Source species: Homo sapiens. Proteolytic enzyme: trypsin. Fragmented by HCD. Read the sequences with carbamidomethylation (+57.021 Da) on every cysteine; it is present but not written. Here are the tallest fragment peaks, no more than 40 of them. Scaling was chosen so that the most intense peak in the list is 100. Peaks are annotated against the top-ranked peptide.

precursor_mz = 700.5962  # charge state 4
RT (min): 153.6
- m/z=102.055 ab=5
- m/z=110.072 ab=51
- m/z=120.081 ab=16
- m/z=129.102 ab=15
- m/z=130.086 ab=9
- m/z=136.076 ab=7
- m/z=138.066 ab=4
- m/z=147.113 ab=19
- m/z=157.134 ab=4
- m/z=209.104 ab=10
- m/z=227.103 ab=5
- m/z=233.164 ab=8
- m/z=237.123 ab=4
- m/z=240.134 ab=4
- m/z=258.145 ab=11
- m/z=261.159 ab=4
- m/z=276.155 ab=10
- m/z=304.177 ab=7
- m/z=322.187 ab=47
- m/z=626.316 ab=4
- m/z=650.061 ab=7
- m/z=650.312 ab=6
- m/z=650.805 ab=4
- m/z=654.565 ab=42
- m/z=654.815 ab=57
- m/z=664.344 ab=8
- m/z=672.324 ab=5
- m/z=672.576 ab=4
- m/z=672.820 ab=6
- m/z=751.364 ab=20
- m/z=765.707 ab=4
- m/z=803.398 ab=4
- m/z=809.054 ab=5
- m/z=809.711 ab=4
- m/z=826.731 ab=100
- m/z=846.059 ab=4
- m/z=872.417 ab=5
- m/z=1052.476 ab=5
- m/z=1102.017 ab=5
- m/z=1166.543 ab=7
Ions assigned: y1+ 147.113 | y2+ 276.155 | y11++ 626.316 | y20+++ 751.364 | y22+++ 826.731 | y23+++ 872.417 | y23++++ 654.565 | y24++++ 672.324 | b3+ 322.187 | b22+++ 809.054 | y1-H2O+ 129.102 | y1-NH3+ 130.086 | y2-H2O+ 258.145 | b3-H2O+ 304.177 | a2+ 157.134 | AH internal 209.104 | PE internal 227.103 | E immonium 102.055 | H immonium 110.072 | F immonium 120.081 | y23++++ 13C 654.815 | y24++++ 13C 672.576
Rank 1: IAHPEPAFREAAEEACRSIGTMVEK (strong)
Modifications: only the fixed ones; Calculated mass: 2798.3480 Da; Matched intensity: 82%; Protein match: Mitochondrial intermediate peptidase (MIPEP, Q99797); Order taken from the database: P4-E5, P6-E14, A15-M22